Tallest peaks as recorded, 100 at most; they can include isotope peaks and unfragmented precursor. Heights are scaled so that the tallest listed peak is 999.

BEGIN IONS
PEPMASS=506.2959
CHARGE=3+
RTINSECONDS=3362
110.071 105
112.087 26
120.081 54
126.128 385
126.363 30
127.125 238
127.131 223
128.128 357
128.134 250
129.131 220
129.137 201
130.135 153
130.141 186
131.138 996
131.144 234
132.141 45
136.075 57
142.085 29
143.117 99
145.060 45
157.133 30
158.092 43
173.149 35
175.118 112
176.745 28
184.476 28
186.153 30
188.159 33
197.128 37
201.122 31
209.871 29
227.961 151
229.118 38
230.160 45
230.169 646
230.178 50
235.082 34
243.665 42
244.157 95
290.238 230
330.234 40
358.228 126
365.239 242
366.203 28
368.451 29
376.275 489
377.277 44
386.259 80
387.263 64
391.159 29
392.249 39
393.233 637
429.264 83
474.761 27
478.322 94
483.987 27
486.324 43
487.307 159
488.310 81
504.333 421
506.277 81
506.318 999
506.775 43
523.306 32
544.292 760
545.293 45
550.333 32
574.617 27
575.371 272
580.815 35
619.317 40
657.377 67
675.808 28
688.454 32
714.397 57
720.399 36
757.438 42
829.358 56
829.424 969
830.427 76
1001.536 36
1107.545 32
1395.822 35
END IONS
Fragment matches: y1 +K(tmt) 376.275, y2 +Q 504.333, y3 +A 575.371, y4 +L 688.454, b1 +(tmt)-Q 358.228, b2 +A 429.264, b3 +D 544.292, b4 +I 657.377, b5 +G 714.397, b6 +D 829.424, y2-H2O 486.324, y2-NH3 487.307, y2-NH3++ 244.157, a1 330.234, int(DI-CO) 201.122, int(DI) 229.118, cleaved tag 230.169, reporter 126.128, reporter 127.125, reporter 127.131, reporter 128.128, reporter 128.134, reporter 129.131, reporter 129.137, reporter 130.135, reporter 130.141, reporter 131.138, reporter 131.144, reporter M+1 132.141, y1 M+1 377.277, y2-NH3 M+1 488.310, b3 M+1 545.293, b6 M+1 830.427
Call: (tmt)-QADIGDLAQK(tmt)
Confidence: confident, 99%
Lower-ranked matches: none close
Formula: C60[13C]8H115N15[15N]2O21 | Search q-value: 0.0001 | Precursor neutral mass: 1515.866 Da | Order taken from the database: none

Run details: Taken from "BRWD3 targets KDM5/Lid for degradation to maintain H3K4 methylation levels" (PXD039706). The origin of the sample is Drosophila melanogaster. Experimental condition: material: embryos; time: 18-24 h after egg laying; extract: anti-HA immunoprecipitation; mixed conditions: BRWD3-HA IP and Oregon-R control IP, 3 replicates each. The enzyme used for digestion was trypsin. MS instrument: Orbitrap Fusion | fragmentation: HCD.